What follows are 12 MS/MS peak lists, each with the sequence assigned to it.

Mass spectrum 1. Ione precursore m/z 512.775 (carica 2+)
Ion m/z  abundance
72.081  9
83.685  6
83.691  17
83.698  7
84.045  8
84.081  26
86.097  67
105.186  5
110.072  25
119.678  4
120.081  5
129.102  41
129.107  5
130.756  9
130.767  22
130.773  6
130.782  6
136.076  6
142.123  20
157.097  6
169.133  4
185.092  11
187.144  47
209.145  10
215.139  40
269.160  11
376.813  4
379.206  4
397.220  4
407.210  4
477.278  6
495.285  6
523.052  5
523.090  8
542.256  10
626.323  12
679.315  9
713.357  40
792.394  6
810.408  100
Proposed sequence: ITPSTQQHL
Match probability: 99%
Next best: nothing close
Share of listed intensity explained: 62%
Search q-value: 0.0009
Measured neutral mass: 1023.535 Da
Stretches of unproven order: I1-T2, T5-Q6, H8-L9
Explained peaks: imm. Q-NH3 at 84.045 | imm. L/I at 86.097 | imm. H at 110.072 | internal PS-CO at 157.097 | internal PS at 185.092 | a2 at 187.144 | b2 at 215.139 | y2 at 269.160 | y3-H2O at 379.206 | y3 at 397.220 | internal PSTQQ at 542.256 | y5 at 626.323 | internal PSTQQH at 679.315 | y6 at 713.357 | y7-H2O at 792.394 | y7 at 810.408

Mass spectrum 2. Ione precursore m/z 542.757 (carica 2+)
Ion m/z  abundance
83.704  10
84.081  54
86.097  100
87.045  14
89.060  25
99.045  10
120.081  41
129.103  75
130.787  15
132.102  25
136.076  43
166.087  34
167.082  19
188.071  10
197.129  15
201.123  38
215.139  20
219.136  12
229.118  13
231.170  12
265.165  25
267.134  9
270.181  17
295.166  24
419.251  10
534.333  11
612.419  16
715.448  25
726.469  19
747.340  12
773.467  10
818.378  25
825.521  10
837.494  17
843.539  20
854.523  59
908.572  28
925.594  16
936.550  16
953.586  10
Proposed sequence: TSWRSEATF
Match probability: 90%
Next best: nothing close
Share of listed intensity explained: 13%
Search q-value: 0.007
Measured neutral mass: 1083.499 Da
Stretches of unproven order: T1-E6
Explained peaks: imm. F at 120.081 | y1 at 166.087 | y2 at 267.134 | b6 at 747.340 | b7 at 818.378

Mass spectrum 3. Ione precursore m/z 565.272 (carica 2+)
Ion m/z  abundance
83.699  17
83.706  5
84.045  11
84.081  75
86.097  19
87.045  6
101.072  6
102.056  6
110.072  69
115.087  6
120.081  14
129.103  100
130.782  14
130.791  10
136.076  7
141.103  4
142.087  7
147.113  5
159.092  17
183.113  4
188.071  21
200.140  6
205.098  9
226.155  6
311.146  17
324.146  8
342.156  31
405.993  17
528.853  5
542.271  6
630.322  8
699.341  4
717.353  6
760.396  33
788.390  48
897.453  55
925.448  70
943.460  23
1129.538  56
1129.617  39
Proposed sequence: RSKEESAHW
Match probability: 99%
Next best: nothing close
Share of listed intensity explained: 58%
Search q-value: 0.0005
Measured neutral mass: 1128.529 Da
Stretches of unproven order: R1-E5
Explained peaks: imm. E-H2O at 84.045 | imm. K-NH3 at 84.081 | imm. E at 102.056 | imm. H at 110.072 | imm. W at 159.092 | y1 at 205.098 | y2-H2O at 324.146 | y2 at 342.156 | b5 at 630.322 | b6-H2O at 699.341 | b6 at 717.353 | a7 at 760.396 | b7 at 788.390 | a8 at 897.453 | b8 at 925.448 | p at 1129.538

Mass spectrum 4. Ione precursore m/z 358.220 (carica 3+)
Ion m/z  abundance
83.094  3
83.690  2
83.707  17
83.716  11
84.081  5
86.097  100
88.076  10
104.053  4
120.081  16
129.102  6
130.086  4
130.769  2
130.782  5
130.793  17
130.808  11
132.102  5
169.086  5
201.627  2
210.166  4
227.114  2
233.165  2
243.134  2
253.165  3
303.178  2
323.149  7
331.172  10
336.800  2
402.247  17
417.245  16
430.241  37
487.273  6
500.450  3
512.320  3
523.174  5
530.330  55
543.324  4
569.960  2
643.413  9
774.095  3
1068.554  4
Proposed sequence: SRSVIIREL
Match probability: 99%
Next best: nothing close
Share of listed intensity explained: 62%
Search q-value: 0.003
Measured neutral mass: 1071.638 Da
Stretches of unproven order: S1-S3, R7-E8
Explained peaks: imm. L/I at 86.097 | y1 at 132.102 | b2-NH3 at 227.114 | y2-H2O at 243.134 | a3 at 303.178 | b3 at 331.172 | a4 at 402.247 | y3 at 417.245 | b4 at 430.241 | y4-H2O at 512.320 | y4 at 530.330 | b5 at 543.324 | y5 at 643.413

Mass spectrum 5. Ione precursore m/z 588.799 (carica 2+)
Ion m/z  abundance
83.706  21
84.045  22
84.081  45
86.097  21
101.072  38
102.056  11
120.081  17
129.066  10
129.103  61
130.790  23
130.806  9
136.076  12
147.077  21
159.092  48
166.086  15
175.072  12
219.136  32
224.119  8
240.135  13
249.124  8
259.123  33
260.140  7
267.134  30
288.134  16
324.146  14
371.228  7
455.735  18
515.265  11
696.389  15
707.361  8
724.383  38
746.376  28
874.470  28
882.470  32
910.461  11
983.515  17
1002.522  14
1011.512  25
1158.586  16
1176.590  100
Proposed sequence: SSQKRHWTF
Match probability: 99%
Next best: nothing close
Share of listed intensity explained: 65%
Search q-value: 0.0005
Measured neutral mass: 1175.583 Da
Stretches of unproven order: R5-H6
Explained peaks: imm. Q-NH3 at 84.045 | imm. K-NH3 at 84.081 | imm. Q at 101.072 | imm. F at 120.081 | a2 at 147.077 | imm. W at 159.092 | y1 at 166.086 | b2 at 175.072 | y2-H2O at 249.124 | y2 at 267.134 | b7++ at 455.735 | a6 at 696.389 | b6-NH3 at 707.361 | b6 at 724.383 | y5 at 746.376 | y6 at 874.470 | a7 at 882.470 | b7 at 910.461 | a8 at 983.515 | y7 at 1002.522 | b8 at 1011.512 | p at 1176.590

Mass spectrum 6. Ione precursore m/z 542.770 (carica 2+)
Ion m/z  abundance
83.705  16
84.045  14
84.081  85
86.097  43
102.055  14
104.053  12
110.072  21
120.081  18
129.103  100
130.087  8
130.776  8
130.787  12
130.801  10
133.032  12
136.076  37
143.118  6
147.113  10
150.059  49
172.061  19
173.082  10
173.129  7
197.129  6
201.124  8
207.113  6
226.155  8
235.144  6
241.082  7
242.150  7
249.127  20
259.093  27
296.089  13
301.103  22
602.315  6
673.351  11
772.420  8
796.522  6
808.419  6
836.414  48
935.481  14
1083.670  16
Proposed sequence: KSKEEAYVM
Match probability: 99%
Next best: nothing close
Share of listed intensity explained: 42%
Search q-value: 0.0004
Measured neutral mass: 1083.525 Da
Stretches of unproven order: K1-E5
Explained peaks: imm. E-H2O at 84.045 | imm. K-NH3 at 84.081 | imm. E at 102.055 | imm. M at 104.053 | imm. Y at 136.076 | y1 at 150.059 | y2 at 249.127 | b5 at 602.315 | b6 at 673.351 | a7 at 808.419 | b7 at 836.414 | b8 at 935.481

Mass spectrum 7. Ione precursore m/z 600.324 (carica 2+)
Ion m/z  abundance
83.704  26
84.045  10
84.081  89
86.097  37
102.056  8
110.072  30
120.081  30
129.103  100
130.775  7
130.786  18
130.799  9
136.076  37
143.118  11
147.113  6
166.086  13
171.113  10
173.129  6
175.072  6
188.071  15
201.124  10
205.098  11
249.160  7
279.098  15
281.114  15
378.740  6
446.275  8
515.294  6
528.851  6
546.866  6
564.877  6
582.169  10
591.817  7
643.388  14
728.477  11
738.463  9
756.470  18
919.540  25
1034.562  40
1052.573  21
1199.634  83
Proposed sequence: KTREKLYDF
Match probability: 99%
Next best: nothing close
Share of listed intensity explained: 57%
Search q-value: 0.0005
Measured neutral mass: 1198.633 Da
Stretches of unproven order: K1-E4
Explained peaks: imm. E-H2O at 84.045 | imm. K-NH3 at 84.081 | imm. L/I at 86.097 | imm. E at 102.056 | imm. F at 120.081 | imm. Y at 136.076 | y1 at 166.086 | y2 at 281.114 | b6++ at 378.740 | b4 at 515.294 | p-NH3++ at 591.817 | b5 at 643.388 | a6 at 728.477 | b6-H2O at 738.463 | b6 at 756.470 | b7 at 919.540 | b8 at 1034.562 | p at 1199.634

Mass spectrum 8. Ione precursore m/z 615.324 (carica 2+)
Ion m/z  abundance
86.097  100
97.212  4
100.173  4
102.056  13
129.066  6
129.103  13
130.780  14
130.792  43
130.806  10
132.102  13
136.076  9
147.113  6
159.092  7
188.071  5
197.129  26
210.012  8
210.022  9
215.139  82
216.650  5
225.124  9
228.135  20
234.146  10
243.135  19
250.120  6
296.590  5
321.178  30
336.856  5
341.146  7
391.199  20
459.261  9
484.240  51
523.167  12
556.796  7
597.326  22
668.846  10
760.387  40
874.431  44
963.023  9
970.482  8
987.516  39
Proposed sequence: EILNYIYSSK
Match probability: 99%
Next best: nothing close
Share of listed intensity explained: 71%
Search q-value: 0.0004
Measured neutral mass: 1228.633 Da
Stretches of unproven order: E1-I2
Explained peaks: imm. L/I at 86.097 | a1 at 102.056 | y1-H2O at 129.103 | imm. Y at 136.076 | y1 at 147.113 | a2 at 215.139 | b2-H2O at 225.124 | internal LN at 228.135 | y2 at 234.146 | b2 at 243.135 | y3 at 321.178 | internal LNY at 391.199 | y4 at 484.240 | y5 at 597.326 | y6 at 760.387 | y7 at 874.431 | y8-NH3 at 970.482 | y8 at 987.516

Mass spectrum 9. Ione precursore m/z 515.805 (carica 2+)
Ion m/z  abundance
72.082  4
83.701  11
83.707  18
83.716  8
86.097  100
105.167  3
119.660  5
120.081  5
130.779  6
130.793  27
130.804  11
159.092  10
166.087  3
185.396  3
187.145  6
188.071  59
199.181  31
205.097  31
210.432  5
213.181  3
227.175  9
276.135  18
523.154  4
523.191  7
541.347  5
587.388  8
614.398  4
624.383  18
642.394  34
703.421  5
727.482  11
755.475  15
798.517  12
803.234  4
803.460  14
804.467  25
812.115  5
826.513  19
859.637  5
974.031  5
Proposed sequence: RVTLATIAW
Match probability: 99%
Next best: nothing close
Share of listed intensity explained: 49%
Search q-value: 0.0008
Measured neutral mass: 1029.595 Da
Stretches of unproven order: R1-A5
Explained peaks: imm. V at 72.082 | imm. L/I at 86.097 | imm. W at 159.092 | y1 at 205.097 | y2 at 276.135 | b5 at 541.347 | a6 at 614.398 | b6-H2O at 624.383 | b6 at 642.394 | a7 at 727.482 | b7 at 755.475 | a8 at 798.517 | b8 at 826.513

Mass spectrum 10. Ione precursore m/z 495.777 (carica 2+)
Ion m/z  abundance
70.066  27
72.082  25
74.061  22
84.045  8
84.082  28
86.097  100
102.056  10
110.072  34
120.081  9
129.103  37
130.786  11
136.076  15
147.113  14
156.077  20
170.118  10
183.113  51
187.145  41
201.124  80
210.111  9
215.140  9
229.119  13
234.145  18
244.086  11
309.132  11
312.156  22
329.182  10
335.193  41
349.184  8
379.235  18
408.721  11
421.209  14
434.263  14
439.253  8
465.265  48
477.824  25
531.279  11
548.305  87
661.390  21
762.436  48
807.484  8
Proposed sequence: EVTINVTSK
Match probability: 99%
Next best: nothing close
Share of listed intensity explained: 65%
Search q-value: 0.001
Measured neutral mass: 989.539 Da
Stretches of unproven order: E1-V2
Explained peaks: imm. V at 72.082 | imm. T at 74.061 | imm. E-H2O at 84.045 | imm. K-NH3 at 84.082 | imm. L/I at 86.097 | a1 at 102.056 | y1-H2O at 129.103 | y1 at 147.113 | internal TI-CO at 187.145 | a2 at 201.124 | internal TI at 215.140 | b2 at 229.119 | y2 at 234.145 | b3-H2O at 312.156 | internal TIN at 329.182 | y3 at 335.193 | y4 at 434.263 | y5-NH3 at 531.279 | y5 at 548.305 | y6 at 661.390 | y7 at 762.436

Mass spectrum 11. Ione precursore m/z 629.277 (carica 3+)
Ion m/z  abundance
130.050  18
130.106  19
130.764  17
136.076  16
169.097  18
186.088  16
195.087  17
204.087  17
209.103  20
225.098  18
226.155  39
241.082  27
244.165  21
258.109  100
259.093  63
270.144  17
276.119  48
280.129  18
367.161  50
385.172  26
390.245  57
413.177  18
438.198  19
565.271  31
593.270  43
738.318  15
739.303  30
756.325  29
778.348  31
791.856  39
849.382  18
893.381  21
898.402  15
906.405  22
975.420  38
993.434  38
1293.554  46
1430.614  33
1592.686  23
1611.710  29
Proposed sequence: (pyro)-QSVSAHGQAGSHQQSHQE
Match probability: 99%
Next best: nothing close
Share of listed intensity explained: 73%
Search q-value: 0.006
Measured neutral mass: 1884.809 Da
Stretches of unproven order: Q1-S4, G7-Q8, Q13-S15, Q17-E18
Explained peaks: y1-H2O at 130.050 | internal GQ at 186.088 | internal HG at 195.087 | internal AH at 209.103 | internal SH at 225.098 | y2-H2O at 258.109 | y2-NH3 at 259.093 | a3 at 270.144 | y2 at 276.119 | b3-H2O at 280.129 | b4-H2O at 367.161 | b4 at 385.172 | y3 at 413.177 | b5-H2O at 438.198 | a6 at 565.271 | b6 at 593.270 | y6-H2O at 738.318 | y6-NH3 at 739.303 | y6 at 756.325 | b8 at 778.348 | b9 at 849.382 | y7 at 893.381 | b10 at 906.405 | b11-H2O at 975.420 | b11 at 993.434 | y12 at 1293.554 | y13 at 1430.614 | b16-H2O at 1592.686

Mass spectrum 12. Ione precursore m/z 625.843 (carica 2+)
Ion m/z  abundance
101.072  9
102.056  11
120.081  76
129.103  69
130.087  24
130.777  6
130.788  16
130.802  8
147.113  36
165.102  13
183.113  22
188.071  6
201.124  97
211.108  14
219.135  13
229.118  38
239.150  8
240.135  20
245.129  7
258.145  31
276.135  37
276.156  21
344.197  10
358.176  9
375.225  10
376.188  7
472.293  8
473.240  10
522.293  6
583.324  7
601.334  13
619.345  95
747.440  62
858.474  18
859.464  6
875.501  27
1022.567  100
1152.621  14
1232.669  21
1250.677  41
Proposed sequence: EVFQKPFVEK
Match probability: 99%
Next best: nothing close
Share of listed intensity explained: 85%
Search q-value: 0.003
Measured neutral mass: 1249.671 Da
Stretches of unproven order: E1-V2
Explained peaks: imm. Q at 101.072 | a1 at 102.056 | imm. F at 120.081 | y1-H2O at 129.103 | y1-NH3 at 130.087 | y1 at 147.113 | a2 at 201.124 | b2-H2O at 211.108 | b2 at 229.118 | internal PF at 245.129 | y2-H2O at 258.145 | internal FQ at 276.135 | y2 at 276.156 | internal PFV at 344.197 | b3-H2O at 358.176 | y3 at 375.225 | b3 at 376.188 | internal KPFV at 472.293 | internal PFVE at 473.240 | y4 at 522.293 | y5-H2O at 601.334 | y5 at 619.345 | y6 at 747.440 | y7-NH3 at 858.474 | y7 at 875.501 | y8 at 1022.567 | p at 1250.677

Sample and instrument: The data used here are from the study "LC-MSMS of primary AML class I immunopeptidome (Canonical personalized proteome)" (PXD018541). In terms of species, the sample is from Homo sapiens. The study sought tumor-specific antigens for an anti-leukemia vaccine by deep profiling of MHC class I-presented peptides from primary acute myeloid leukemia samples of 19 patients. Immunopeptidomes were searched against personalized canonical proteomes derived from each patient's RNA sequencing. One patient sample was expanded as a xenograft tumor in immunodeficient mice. Prep note: protease digestion skipped. The measurements were made on Q Exactive HF.